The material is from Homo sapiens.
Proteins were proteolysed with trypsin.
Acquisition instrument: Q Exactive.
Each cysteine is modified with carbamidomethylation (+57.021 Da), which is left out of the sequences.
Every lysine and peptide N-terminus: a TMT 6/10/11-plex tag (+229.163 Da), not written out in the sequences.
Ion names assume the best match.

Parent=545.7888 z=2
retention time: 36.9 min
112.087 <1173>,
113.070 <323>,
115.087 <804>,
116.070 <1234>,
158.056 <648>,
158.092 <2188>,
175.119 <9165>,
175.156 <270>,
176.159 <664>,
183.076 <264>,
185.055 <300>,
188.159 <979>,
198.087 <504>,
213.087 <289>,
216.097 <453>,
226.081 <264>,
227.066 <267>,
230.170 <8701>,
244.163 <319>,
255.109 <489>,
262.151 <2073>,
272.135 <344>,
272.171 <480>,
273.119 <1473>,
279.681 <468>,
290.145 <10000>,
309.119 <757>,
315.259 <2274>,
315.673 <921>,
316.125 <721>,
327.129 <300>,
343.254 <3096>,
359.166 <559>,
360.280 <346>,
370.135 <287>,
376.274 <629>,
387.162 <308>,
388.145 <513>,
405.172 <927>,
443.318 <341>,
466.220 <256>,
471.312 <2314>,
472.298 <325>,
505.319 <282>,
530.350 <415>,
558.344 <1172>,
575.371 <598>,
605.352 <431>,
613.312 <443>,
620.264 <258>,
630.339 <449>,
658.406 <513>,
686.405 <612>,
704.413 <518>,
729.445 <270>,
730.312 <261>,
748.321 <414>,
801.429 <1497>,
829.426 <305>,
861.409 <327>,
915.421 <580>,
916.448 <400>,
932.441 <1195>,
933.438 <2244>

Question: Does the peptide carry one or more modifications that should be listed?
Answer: Yes, report deamidation on N5.

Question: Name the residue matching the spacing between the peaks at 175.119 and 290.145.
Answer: gap=115.026; residue=aspartate (D); residue mass=115.027

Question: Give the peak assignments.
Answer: {"y1 +R": 175.119, "y2 +D": 290.145, "y3 +N[+0.9840]": 405.172, "y5 +SQ": 620.264, "y6 +Q": 748.321, "b1 +I": 343.254, "b2 +Q": 471.312, "b3 +S": 558.344, "b4 +Q": 686.405, "b5 +N[+0.9840]": 801.429, "b6 +D": 916.448, "y1-NH3": 158.092, "y2-H2O": 272.135, "y2-NH3": 273.119, "y3-H2O": 387.162, "y3-NH3": 388.145, "y6-H2O": 730.312, "a1": 315.259, "a2": 443.318, "a3": 530.350, "a4": 658.406, "internal QS-H2O": 198.087, "internal QS": 216.097, "immonium R-NH3": 112.087, "tag ion": 230.170}

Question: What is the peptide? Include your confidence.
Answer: IQSQN[+0.9840]DR, very strong, 99%